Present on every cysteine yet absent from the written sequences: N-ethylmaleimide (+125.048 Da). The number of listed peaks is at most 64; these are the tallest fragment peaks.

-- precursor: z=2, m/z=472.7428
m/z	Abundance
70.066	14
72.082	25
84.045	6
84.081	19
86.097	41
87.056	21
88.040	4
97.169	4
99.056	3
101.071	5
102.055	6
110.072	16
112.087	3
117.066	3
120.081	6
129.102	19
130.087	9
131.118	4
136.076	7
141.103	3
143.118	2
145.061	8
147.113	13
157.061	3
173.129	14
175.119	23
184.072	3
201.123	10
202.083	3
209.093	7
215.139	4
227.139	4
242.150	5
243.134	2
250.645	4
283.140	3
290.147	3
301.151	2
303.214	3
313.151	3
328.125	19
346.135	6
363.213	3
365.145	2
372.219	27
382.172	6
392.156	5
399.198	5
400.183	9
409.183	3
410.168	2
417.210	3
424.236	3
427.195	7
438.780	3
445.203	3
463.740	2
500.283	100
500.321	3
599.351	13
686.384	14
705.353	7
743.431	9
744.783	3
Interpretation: GSNSVPIDR
ID confidence: very strong, 99%
PTMs: none
Formula: C38H65N13O15
Theoretical neutral mass: 943.4723 Da
Organism: Drosophila melanogaster
Stretches of unproven order: G1-S2, P6-I7
Fragment annotation:
* 70.07 = Imm-P
* 72.08 = Imm-V
* 86.10 = Imm-L/I
* 87.06 = Imm-N
* 88.04 = Imm-D
* 112.09 = Imm-R-NH3
* 117.07 = a2
* 145.06 = b2
* 175.12 = y1
* 184.07 = internal SN-H2O
* 202.08 = internal SN
* 250.65 = y4++
* 283.14 = internal NSV-H2O
* 290.15 = y2
* 301.15 = internal NSV
* 328.13 = b4-H2O
* 346.14 = b4
* 417.21 = a5
* 427.20 = b5-H2O
* 445.20 = b5
* 463.74 = prec-H2O++
* 500.28 = y4
* 599.35 = y5
* 686.38 = y6

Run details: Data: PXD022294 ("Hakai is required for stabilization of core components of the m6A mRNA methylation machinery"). The sample was prepared from Drosophila melanogaster. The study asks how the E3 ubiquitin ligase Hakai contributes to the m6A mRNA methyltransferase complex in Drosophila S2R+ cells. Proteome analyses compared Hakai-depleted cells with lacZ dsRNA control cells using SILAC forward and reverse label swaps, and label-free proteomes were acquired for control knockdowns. Recorded for this sample: strain: S2R+; material: cells; genotype: control knockdown (lacZ dsRNA). Protease for the digest: trypsin. MS2 spectra: HCD, acquired on Q Exactive Plus.